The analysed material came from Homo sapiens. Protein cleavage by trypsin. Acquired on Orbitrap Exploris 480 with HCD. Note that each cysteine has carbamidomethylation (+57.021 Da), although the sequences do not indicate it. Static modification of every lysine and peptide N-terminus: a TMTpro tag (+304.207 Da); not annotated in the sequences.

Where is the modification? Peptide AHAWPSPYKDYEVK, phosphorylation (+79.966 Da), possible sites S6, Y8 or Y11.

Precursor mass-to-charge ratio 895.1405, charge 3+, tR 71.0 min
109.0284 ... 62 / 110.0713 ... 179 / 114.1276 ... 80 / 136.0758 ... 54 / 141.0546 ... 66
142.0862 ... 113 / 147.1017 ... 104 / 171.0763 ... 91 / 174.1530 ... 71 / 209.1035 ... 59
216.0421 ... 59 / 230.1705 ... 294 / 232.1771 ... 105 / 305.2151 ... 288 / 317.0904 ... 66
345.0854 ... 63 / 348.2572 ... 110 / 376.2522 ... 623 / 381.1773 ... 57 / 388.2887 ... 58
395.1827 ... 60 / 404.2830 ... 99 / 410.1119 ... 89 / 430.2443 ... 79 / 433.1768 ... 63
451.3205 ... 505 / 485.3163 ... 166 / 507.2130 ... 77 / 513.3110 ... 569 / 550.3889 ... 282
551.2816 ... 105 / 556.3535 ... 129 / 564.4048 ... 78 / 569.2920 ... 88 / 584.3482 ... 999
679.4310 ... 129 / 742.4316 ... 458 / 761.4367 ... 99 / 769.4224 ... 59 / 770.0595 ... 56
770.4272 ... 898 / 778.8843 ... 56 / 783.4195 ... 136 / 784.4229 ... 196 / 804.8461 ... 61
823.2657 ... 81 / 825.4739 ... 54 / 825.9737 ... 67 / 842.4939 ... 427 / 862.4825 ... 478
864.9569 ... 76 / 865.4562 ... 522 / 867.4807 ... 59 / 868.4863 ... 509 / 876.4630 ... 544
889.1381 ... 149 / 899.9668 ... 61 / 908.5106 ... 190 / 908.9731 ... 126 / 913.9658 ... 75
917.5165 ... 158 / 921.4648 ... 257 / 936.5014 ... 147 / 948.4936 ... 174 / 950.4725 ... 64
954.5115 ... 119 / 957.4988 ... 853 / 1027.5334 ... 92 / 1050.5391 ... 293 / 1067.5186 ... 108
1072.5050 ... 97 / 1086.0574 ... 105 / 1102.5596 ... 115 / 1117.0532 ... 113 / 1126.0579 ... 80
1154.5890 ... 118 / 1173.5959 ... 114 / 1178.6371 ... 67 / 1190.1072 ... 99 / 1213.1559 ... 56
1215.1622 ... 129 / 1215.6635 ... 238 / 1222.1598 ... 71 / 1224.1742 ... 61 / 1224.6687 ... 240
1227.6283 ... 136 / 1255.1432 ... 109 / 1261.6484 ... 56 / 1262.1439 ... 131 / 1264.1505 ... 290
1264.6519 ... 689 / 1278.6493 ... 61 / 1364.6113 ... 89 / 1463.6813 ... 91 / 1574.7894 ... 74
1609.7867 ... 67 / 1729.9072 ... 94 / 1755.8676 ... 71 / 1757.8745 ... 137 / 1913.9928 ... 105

y8 2+ at 865.4562, b6 at 954.5115 and y8 at 1729.9072 can be matched with the modification on Y8, but not with it on S6. Take y4 at 842.4939 and b10 2+ at 921.4648: this evidence fits Y8 and not Y11. The site is Y8: AHAWPSPY(ph)KDYEVK.

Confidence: almost certain, 99%
Peaks accounted for: 110.07 imm(H), 136.08 imm(Y), 209.10 int(HA), 216.04 imm(Y(ph)), 305.22 tag ion, 348.26 a1, 376.25 b1, 395.18 int(HAW), 451.32 y1, 485.32 a2, 513.31 b2, 550.39 y2, 556.35 a3, 584.35 b3, 679.43 y3, 742.43 a4, 770.06 y13 3+, 770.43 b4, 825.47 y4-NH3, 842.49 y4, 862.48 prec-H3PO4 3+, 865.46 y8 2+, 867.48 b5, 889.14 prec-H2O 3+, 899.97 y9-H2O 2+, 908.97 y9 2+, 921.46 b10 2+, 936.50 b6-H2O, 948.49 y10-H2O 2+, 954.51 b6, 957.50 y10 2+, 1050.54 y11 2+, 1067.52 b12 2+, 1072.51 int(PSPY(ph)KD), 1086.06 y12 2+, 1117.05 b13 2+, 1154.59 y13 2+, 1729.91 y8, 1913.99 y10